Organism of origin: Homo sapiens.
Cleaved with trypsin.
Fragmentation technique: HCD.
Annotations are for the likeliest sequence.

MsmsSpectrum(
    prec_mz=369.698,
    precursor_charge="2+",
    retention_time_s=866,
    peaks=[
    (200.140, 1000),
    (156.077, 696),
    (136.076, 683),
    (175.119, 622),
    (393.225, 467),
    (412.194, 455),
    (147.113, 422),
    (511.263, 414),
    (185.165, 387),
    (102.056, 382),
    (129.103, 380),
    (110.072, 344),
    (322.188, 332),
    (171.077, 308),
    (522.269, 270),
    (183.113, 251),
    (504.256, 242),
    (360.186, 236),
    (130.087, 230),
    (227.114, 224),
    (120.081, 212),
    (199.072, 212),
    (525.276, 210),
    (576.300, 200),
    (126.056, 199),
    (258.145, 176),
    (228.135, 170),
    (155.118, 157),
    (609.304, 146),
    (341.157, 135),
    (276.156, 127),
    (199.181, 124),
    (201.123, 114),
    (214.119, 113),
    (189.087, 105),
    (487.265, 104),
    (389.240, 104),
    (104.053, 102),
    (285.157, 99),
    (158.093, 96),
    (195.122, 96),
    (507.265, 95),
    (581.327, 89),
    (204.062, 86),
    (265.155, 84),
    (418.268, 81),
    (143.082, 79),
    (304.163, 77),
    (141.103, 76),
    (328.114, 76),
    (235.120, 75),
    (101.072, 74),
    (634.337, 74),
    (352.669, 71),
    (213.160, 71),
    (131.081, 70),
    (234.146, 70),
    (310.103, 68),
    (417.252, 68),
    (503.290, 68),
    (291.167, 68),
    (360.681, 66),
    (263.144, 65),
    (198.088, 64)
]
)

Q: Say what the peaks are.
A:
mz,ion
110.072,immonium H
156.077,y1
198.088,y4-NH3++
200.140,a2
227.114,y2
228.135,b2
285.157,internal VAN
304.163,y6-NH3++
341.157,y3
412.194,y4
511.263,y5

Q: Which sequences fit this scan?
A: {"NLVANAH": "98%"}

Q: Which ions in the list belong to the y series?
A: y1, y2, y3, y4 and y5.

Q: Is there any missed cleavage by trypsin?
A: None.

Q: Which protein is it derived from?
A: Perilipin-4 (PLIN4, Q96Q06), residues 34 to 40.

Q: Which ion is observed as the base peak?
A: The ion observed at m/z 200.140 is a2. It represents the first 2 residues (NL), charge 1+, minus CO.